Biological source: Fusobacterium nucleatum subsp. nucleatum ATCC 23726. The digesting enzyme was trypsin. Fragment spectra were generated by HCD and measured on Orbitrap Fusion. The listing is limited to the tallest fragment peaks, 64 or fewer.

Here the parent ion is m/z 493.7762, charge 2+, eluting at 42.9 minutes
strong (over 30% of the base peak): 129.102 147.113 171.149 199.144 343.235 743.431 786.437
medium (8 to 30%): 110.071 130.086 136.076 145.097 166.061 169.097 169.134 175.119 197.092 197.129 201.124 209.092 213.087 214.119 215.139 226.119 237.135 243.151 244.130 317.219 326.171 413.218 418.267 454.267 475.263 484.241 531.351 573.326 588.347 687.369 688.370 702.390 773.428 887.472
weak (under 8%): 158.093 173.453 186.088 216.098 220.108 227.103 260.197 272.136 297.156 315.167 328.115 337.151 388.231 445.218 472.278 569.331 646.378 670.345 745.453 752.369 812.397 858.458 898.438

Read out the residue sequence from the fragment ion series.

The precursor's neutral mass is 985.538 Da, given m/z 493.7762 and charge 2+.

y-ion series, C-terminus onward, starting at 19.018 (water plus a proton):
y1 147.113: +128.095 = K
y2 260.197: +113.084 = L/I
y3 317.219: +57.022 = G
y4 418.267: +101.048 = T
y5 531.351: +113.084 = L/I
y6 646.378: +115.027 = D
y7 743.431: +97.053 = P
y8 858.458: +115.027 = D
Last y ion to whole peptide (MH+): 128.09 = K

From a start of one proton (1.007), the b ions read from the N-terminal end:
b2 244.130: +243.123 = a mass that would fit D + K, or R + S
b? 670.345: +426.215 = an unassigned stretch
Subtracting water and the last b ion from MH+: 298.19 = an unassigned stretch

Match: KDPDITGIK, calculated mass 985.544 Da. Note that the steps do not separate L from I.

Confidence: 90%
Matched peaks: y1 147.11, y2 260.20, y3 317.22, y4 418.27, y5 531.35, y6 646.38, y7 743.43, y8 858.46, b2 244.13, b6 670.35, y1-18 129.10, y1-17 130.09, y4-17^2+ 201.12, b2-18 226.12, b2-17 227.10
Further peaks fit a co-eluting peptide: VVVNTEPVK, 2+, precursor 492.79. Ions: b2 199.14, y3 343.24, y4 472.28, y5 573.33, y6 687.37, y7 786.44